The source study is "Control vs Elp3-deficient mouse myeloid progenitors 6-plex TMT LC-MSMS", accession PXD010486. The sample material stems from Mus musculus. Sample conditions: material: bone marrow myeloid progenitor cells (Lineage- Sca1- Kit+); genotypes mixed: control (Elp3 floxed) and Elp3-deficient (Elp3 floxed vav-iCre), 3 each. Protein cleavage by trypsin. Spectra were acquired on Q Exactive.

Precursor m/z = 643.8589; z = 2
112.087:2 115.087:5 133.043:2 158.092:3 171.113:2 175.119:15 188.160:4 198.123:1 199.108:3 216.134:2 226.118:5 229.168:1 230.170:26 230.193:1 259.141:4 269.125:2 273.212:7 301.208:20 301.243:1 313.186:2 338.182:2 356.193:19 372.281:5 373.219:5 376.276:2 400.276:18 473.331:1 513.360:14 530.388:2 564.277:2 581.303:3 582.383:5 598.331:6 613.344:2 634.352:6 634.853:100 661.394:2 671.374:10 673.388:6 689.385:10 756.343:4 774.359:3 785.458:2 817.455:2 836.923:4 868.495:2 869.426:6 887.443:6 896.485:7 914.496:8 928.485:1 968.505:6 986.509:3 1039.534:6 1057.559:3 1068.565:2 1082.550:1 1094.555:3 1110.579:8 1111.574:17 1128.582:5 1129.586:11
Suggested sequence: (tmt)-AVLC(cam)P(ox)QPTR
How sure: favoured
Precursor neutral mass: 1285.703 Da
Fragment ions: 634.853: precursor-H2O^2+; 230.170: cleaved tag; 301.208: b1; 356.193: y3-NH3; 400.276: b2; 175.119: y1; 513.360: b3; 914.496: b6; 273.212: a1; 896.485: b6-H2O; 869.426: y7-H2O; 968.505: y8-H2O; 887.443: y7; 673.388: b4; 372.281: a2; 373.219: y3; 226.118: internal QP; 259.141: y2-NH3; 756.343: y6-H2O; 986.509: y8; 158.092: y1-NH3; 199.108: internal PT; 774.359: y6; 171.113: internal PT-CO; 133.043: immonium C(cam); 112.087: immonium R-NH3; 198.123: internal QP-CO